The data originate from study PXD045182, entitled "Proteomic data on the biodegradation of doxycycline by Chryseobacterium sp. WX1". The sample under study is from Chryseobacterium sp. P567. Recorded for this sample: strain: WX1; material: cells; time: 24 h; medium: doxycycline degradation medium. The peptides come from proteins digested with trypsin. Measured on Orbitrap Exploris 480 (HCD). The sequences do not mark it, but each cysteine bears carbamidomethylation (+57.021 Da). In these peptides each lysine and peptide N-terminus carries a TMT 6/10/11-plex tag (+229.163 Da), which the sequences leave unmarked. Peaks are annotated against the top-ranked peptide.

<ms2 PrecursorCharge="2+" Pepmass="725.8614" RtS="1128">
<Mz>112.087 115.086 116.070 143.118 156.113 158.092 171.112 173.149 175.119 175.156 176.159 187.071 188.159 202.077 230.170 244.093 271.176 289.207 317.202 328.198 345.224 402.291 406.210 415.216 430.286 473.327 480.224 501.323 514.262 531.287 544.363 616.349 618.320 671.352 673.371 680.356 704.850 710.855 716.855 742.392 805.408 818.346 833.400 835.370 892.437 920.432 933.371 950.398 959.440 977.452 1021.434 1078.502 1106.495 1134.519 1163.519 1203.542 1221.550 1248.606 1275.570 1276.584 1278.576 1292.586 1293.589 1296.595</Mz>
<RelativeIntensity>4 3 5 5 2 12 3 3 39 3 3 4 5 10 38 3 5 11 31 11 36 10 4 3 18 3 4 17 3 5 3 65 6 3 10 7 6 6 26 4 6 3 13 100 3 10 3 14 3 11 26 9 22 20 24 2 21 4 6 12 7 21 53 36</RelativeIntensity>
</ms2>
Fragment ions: 175.119 y1; 345.224 y3; 531.287 y5; 618.320 y6; 835.370 y8; 950.398 y9; 1021.434 y10; 1134.519 y11; 317.202 b1; 430.286 b2; 501.323 b3; 616.349 b4; 673.371 b5; 833.400 b6; 920.432 b7; 977.452 b8; 1106.495 b9; 1163.519 b10; 158.092 y1-17; 271.176 y2-17; 328.198 y3-17; 514.262 y5-17; 818.346 y8-17; 933.371 y9-17; 959.440 b8-18; 289.207 a1; 402.291 a2; 473.327 a3; 805.408 a6; 892.437 a7; 1078.502 a9; 716.855 p-18^2; 143.118 int(GL-28); 171.112 int(GL); 187.071 int(AD); 244.093 int(ADG); 112.087 Imm-R-17; 230.170 intact tag
Peptide: SLADGCSGEGLR
Assignment confidence: confident, 99%
Next best: none
PTMs: only the fixed ones
Chemical formula: C55[13C]4H100N17[15N]O22S
Monoisotopic mass: 1449.7085 Da
Error: -0.2 ppm
Matched intensity: 73%
Cleavage: one end was not made by the enzyme